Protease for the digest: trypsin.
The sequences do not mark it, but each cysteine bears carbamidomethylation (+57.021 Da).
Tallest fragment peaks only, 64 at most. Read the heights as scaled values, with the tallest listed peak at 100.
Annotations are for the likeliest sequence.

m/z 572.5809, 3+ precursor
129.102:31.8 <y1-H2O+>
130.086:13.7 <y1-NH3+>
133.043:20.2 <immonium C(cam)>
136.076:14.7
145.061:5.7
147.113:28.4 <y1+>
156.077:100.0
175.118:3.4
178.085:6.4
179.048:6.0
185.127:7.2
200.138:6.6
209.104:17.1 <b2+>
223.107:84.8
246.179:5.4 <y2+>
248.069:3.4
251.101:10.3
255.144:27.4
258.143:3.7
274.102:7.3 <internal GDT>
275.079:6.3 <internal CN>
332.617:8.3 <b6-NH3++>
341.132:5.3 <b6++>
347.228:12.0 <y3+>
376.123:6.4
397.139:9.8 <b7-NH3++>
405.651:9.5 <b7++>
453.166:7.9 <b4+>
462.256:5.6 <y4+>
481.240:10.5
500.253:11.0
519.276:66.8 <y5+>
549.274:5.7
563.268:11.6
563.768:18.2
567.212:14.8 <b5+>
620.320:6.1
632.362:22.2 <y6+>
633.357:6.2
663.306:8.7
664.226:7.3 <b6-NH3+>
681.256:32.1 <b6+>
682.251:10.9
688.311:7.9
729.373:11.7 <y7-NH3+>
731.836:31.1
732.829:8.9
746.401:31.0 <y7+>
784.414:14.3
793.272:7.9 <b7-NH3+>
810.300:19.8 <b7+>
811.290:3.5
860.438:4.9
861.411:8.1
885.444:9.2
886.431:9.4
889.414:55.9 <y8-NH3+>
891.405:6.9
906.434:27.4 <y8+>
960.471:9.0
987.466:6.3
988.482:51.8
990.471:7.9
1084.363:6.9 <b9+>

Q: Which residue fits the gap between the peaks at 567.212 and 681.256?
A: The observed gap, 114.044, agrees with the residue mass of asparagine (N), 114.043.

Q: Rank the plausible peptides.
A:
1. AHDENNECNIGDTVK, confident, 99%